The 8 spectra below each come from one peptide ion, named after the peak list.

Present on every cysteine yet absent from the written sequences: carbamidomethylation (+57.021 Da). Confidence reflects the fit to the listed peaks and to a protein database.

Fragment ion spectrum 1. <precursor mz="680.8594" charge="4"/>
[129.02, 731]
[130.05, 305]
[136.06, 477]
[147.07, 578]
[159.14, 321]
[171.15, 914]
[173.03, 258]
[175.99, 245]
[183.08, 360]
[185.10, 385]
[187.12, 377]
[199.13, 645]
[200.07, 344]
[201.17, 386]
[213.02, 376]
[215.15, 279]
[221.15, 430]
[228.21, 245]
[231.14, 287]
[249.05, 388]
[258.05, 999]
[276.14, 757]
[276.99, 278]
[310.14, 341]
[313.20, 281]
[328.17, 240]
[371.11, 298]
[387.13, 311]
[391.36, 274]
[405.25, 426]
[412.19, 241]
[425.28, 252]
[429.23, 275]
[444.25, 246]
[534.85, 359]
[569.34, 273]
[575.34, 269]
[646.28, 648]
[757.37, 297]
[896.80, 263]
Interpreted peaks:
147.07: y1
276.14: y2
391.36: y3
575.34: y5
646.28: y6
199.13: b2
328.17: b3
429.23: b4
215.15: b4++
129.02: y1-H2O
444.25: y4-H2O
757.37: y7-NH3
310.14: b3-H2O
171.15: a2
Sequences that fit:
1. VVETIQAQLLSTHDQPSVQALADEK - 90%
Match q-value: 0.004; Order not fixed by the main ion series: I5-Q19, L21-A22

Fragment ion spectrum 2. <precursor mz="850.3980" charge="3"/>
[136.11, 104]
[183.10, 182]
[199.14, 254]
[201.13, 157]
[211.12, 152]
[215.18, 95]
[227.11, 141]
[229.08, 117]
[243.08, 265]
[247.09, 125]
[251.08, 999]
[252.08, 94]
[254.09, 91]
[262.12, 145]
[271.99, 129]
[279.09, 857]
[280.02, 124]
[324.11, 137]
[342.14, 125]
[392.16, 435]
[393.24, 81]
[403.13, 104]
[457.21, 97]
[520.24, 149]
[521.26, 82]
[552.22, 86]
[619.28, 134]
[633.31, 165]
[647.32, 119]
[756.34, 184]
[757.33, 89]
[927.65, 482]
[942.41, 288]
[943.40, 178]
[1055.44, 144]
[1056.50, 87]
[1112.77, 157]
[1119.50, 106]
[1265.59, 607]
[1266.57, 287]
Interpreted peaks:
262.12: y2
520.24: y4
619.28: y5
756.34: y6
942.41: y8
1055.44: y9
1265.59: y11
633.31: y11++
279.09: b2
392.16: b3
251.08: a2
136.11: immonium Y
393.24: b3 isotope
757.33: y6 isotope
943.40: y8 isotope
1056.50: y9 isotope
Sequences that fit:
1. DYIIEVMDSSMPLIGEHVEEDK - 90%
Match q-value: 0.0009; Order not fixed by the main ion series: D1-Y2, I4-M11, P12-L13, G15-E16, D21-K22

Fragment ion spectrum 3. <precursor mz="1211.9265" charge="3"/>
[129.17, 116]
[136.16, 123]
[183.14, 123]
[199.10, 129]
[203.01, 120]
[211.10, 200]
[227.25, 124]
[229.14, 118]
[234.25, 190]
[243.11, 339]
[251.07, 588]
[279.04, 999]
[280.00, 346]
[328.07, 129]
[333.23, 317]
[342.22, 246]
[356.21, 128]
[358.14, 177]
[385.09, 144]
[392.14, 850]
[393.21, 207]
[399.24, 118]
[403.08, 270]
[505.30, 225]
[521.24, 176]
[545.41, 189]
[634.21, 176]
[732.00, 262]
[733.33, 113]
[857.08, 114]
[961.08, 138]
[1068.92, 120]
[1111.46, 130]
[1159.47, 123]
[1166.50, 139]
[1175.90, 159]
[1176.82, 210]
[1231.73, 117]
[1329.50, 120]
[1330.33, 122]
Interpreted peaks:
234.25: y2
333.23: y3
545.41: y5
1231.73: y11
1175.90: y21++
857.08: y23+++
279.04: b2
392.14: b3
505.30: b4
634.21: b5
733.33: b6
1330.33: b23++
129.17: y1-H2O
251.07: a2
136.16: immonium Y
393.21: b3 isotope
Sequences that fit:
1. DYIIEVMDSSMPLIGEHVEEDKQLMADLVVSK - 90%
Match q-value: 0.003; Order not fixed by the main ion series: D1-Y2, M7-S9, S10-M11, P12-D21, K22-Q23, L24-D27, L28-V29, S31-K32

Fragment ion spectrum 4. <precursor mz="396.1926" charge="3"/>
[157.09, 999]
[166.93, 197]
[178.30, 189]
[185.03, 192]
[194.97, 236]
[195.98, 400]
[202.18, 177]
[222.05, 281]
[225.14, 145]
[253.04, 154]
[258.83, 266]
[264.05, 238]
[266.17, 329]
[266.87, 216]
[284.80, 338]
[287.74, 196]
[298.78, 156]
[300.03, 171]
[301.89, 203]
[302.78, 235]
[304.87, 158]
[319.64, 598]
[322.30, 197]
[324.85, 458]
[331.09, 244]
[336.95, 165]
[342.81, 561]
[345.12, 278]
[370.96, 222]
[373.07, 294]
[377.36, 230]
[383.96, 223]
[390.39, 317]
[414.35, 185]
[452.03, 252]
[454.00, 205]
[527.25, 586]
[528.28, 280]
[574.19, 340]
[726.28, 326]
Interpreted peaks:
527.25: y4
726.28: y6
185.03: b2
266.87: b5++
331.09: b6++
157.09: a2 or y1-H2O
Sequences that fit:
1. ALEM[+15.9949]AQHSQR - 95%
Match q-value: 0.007; Order not fixed by the main ion series: A1-L2, E3-M4, H7-R10

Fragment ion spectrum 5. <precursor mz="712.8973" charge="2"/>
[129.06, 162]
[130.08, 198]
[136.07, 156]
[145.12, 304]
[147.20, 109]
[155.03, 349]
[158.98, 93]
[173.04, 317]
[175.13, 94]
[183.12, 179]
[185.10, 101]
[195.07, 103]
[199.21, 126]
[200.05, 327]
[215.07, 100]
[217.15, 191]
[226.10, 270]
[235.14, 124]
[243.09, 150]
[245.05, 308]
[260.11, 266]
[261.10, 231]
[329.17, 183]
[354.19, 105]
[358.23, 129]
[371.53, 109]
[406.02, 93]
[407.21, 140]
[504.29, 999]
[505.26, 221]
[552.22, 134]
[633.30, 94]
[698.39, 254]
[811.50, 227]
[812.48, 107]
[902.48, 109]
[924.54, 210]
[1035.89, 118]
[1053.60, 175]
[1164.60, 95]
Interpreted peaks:
147.20: y1
260.11: y2
407.21: y3
504.29: y4
698.39: y6
811.50: y7
924.54: y8
1053.60: y9
173.04: b2
129.06: y1-H2O
130.08: y1-NH3
243.09: y2-NH3
1164.60: y10-NH3
155.03: b2-H2O
226.10: b3-H2O
354.19: b4-H2O
145.12: a2
505.26: y4 isotope
812.48: y7 isotope
Sequences that fit:
1. ATAQELLGHPFLK - 99%
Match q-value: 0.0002; Order not fixed by the main ion series: A1-T2, A3-Q4, G8-H9

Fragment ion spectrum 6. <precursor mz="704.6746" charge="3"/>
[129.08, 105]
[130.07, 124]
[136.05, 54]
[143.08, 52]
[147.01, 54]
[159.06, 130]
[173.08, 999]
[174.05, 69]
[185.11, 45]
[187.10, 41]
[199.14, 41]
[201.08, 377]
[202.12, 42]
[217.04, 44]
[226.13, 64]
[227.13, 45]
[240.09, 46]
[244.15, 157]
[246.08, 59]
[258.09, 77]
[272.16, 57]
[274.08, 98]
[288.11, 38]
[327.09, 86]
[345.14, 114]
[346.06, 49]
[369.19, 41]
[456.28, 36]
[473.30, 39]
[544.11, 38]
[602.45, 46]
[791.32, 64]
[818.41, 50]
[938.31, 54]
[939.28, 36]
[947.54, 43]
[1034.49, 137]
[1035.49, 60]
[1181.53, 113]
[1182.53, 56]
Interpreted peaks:
147.01: y1
244.15: y2
345.14: y3
473.30: y4
602.45: y5
818.41: y7
1034.49: y9
1181.53: y10
201.08: b2
272.16: b3
129.08: y1-H2O
130.07: y1-NH3
226.13: y2-H2O
327.09: y3-H2O
456.28: y4-NH3
173.08: a2
159.06: immonium W
1035.49: y9 isotope
1182.53: y10 isotope
Sequences that fit:
1. SLAESGLSWFSESEEKTPK - 99%
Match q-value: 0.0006; Order not fixed by the main ion series: S1-L2, E4-W9, S11-E12, S13-E14

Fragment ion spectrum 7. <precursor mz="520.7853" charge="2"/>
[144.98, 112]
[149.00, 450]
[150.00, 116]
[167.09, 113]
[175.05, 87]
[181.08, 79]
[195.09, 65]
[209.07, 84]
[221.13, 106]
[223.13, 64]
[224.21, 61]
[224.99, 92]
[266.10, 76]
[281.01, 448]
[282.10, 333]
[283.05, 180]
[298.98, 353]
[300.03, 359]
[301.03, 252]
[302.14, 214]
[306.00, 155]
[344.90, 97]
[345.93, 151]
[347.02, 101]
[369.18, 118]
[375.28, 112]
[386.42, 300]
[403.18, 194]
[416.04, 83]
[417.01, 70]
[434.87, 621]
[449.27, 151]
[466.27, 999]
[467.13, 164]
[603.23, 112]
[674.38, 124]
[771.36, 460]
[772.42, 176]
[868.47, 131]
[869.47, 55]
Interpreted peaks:
175.05: y1
369.18: y3
466.27: y4
603.23: y5
674.38: y6
771.36: y7
386.42: y7++
868.47: y8
434.87: y8++
449.27: y4-NH3
144.98: a2
467.13: y4 isotope
772.42: y7 isotope
869.47: y8 isotope
Sequences that fit:
1. ATPPAHPPPR - 99%
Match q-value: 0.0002; Order not fixed by the main ion series: A1-T2

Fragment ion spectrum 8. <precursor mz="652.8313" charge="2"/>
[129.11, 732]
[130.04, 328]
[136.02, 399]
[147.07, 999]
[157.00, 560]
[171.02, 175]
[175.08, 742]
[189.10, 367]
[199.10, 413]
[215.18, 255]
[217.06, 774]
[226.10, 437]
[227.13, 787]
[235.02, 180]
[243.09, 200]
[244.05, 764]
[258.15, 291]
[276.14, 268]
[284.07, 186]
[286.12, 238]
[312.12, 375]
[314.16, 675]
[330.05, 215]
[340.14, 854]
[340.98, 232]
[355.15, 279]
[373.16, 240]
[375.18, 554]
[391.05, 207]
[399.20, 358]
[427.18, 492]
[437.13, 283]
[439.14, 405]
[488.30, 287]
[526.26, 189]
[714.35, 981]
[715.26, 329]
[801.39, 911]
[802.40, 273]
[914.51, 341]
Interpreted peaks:
276.14: y2
375.18: y3
488.30: y4
714.35: y6
801.39: y7
914.51: y8
175.08: b2
391.05: b4
129.11: y1-H2O
258.15: y2-H2O
157.00: b2-H2O
244.05: b3-H2O
373.16: b4-H2O
147.07: y1 or a2
715.26: y6 isotope
802.40: y7 isotope
Sequences that fit:
1. SSSELSPEIVEK - 99%
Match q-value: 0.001; Order not fixed by the main ion series: S3-E4, P7-E8, E11-K12

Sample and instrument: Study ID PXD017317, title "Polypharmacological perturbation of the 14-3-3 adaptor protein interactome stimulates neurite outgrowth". Taxon: Rattus norvegicus. For digestion, trypsin was used. Spectrometer: Orbitrap Fusion. Low-resolution MS/MS; allow 0.5 m/z on fragment masses.